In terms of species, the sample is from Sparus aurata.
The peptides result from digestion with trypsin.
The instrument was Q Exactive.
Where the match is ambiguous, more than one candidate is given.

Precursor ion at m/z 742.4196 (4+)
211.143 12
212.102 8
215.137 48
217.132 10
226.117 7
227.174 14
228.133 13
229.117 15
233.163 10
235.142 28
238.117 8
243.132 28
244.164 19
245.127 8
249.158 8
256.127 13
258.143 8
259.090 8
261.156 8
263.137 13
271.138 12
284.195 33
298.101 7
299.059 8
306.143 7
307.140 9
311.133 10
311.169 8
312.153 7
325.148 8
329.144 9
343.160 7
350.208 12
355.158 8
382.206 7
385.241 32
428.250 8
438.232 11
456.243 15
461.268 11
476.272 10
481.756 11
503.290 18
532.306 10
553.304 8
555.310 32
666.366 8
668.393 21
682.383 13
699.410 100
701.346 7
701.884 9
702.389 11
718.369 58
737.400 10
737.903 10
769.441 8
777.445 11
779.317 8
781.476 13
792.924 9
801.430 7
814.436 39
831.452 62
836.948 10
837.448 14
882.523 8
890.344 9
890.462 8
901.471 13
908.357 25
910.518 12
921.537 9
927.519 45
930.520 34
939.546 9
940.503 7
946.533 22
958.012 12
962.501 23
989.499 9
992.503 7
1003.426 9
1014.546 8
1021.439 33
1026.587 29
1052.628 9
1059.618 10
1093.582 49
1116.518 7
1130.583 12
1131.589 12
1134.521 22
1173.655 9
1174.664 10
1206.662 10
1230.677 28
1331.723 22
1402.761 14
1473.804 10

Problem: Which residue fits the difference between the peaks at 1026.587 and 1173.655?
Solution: The two peaks differ by 147.068; this matches phenylalanine (F), residue mass 147.068.

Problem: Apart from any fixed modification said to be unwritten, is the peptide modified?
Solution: Modifications to report: none.

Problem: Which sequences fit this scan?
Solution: GLLTPGTSLVLLEAQAATGFVIDPVNNKK (confidence 99%)

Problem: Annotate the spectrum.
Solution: 238.117 = internal TPG-18 | 256.127 = internal TPG | 271.138 = internal AQA | 284.195 = b3 | 306.143 = internal TGF | 311.133 = internal EAQ-18 | 311.169 = internal PVN | 312.153 = internal DPV | 329.144 = internal EAQ | 343.160 = internal PGTS | 350.208 = y6^2 | 385.241 = b4 | 456.243 = internal PGTSL | 503.290 = y4 | 553.304 = internal PVNNK | 555.310 = internal PGTSLV | 666.366 = y12^2 | 682.383 = y6-17 | 699.410 = y6 | 701.884 = y13^2 | 702.389 = y13^2+i | 737.400 = y14^2 | 737.903 = y14^2+i | 792.924 = y15-17^2 | 801.430 = y15^2 | 814.436 = y7 | 836.948 = y16^2 | 837.448 = y16^2+i | 901.471 = y17^2 | 921.537 = b10-18 | 927.519 = y8 | 939.546 = b10 | 958.012 = y18^2 | 1014.546 = y19^2 | 1026.587 = y9 | 1052.628 = b11 | 1173.655 = y10 | 1174.664 = y10+i | 1230.677 = y11 | 1331.723 = y12 | 1402.761 = y13 | 1473.804 = y14

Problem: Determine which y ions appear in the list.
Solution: y4, y6, y7, y8, y9, y10, y11, y12, y13, y14, y15, y16, y17, y18 and y19.

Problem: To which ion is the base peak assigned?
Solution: For m/z 699.410, the assignment is y6: the last 6 residues (PVNNKK), charge 1+.

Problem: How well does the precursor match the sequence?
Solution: Error in ppm: +0.2 (calculated m/z 742.4195).